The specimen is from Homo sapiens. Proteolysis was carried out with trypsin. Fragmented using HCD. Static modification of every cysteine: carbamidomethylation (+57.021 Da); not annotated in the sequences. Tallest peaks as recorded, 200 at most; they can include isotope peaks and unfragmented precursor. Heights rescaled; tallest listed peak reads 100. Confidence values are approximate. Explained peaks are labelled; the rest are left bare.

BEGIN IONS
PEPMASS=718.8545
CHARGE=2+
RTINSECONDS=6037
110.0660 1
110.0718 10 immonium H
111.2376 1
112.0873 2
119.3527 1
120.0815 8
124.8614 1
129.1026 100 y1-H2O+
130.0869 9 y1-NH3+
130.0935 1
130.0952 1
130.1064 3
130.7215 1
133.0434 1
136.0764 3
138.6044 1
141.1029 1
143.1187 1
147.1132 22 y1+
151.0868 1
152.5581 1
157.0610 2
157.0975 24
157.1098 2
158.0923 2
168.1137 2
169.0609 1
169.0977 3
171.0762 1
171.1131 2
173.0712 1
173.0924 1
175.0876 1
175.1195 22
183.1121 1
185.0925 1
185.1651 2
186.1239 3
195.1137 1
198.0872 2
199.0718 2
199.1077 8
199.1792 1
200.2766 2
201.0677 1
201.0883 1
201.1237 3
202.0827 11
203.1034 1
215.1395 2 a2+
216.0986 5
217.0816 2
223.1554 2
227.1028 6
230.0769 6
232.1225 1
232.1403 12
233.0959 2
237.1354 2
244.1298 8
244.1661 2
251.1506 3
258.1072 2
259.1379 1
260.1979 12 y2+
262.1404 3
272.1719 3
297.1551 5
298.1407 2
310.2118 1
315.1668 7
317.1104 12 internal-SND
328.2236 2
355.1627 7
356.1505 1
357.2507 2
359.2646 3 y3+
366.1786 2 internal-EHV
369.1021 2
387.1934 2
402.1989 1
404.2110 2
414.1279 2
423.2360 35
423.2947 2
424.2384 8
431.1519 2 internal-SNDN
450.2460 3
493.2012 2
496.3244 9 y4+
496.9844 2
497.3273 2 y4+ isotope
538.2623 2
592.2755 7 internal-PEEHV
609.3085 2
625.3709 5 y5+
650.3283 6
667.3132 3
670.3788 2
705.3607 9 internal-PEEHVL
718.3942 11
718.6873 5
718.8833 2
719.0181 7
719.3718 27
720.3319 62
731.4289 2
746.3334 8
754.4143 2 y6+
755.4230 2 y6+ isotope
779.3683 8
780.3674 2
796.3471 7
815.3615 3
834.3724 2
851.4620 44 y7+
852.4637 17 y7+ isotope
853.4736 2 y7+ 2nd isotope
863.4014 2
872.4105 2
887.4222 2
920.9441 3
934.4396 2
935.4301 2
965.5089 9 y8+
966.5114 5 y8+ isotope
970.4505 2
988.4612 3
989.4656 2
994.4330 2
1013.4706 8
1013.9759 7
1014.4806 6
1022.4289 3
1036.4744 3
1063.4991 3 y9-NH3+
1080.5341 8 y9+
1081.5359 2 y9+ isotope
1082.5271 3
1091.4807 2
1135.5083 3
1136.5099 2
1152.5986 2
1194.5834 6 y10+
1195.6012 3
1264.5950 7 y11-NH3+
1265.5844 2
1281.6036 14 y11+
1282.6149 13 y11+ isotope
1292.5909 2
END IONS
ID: (ac)-ISNDNPEEHVLK
Certainty: secure, 99%
Modified residues: acetylation on the N-terminus | Molecular formula: C61H97N17O23 | Calculated mass: 1435.6943 Da | Precursor mass error: +0.1 ppm | Share of listed intensity explained: 40% | Backbone bonds with an ion: 11 of 11 | Source protein: Activity-dependent neuroprotector homeobox protein (ADNP, Q9H2P0) | Protein positions: 903-914 | Organism: Homo sapiens | Measured neutral mass: 1435.694 Da